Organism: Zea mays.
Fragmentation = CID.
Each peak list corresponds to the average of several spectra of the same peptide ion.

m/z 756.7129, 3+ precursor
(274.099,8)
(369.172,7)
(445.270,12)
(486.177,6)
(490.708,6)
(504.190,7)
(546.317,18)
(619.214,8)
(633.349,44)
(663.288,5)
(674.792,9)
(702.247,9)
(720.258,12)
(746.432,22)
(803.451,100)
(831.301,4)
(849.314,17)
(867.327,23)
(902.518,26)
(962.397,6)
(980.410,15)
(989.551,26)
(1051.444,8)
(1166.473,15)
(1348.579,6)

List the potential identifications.
SGETEDTFIADLSVGLSTGQIK (prob. 99%)

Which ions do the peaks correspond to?
y4 (445.27); y5 (546.32); y6 (633.35); y7 (746.43); y8 (803.45); y9 (902.52); y10 (989.55); b3 (274.10); b5 (504.19); b6 (619.21); b7 (720.26); b8 (867.33); b9 (980.41); b10 (1051.44); b11 (1166.47); b5-H2O (486.18); b7-H2O (702.25); b8-H2O (849.31); b9-H2O (962.40); b13-H2O (1348.58)

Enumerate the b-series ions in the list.
b3, b5, b6, b7, b8, b9, b10 and b11.

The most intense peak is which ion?
m/z 803.451 is assigned as y8, that is, the last 8 residues (GLSTGQIK), charge 1+.

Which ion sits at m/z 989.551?
m/z 989.551, ion y10, the last 10 residues (SVGLSTGQIK), charge 1+.

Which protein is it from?
Enolase 1 (ENO1, P26301), residues 384 to 405.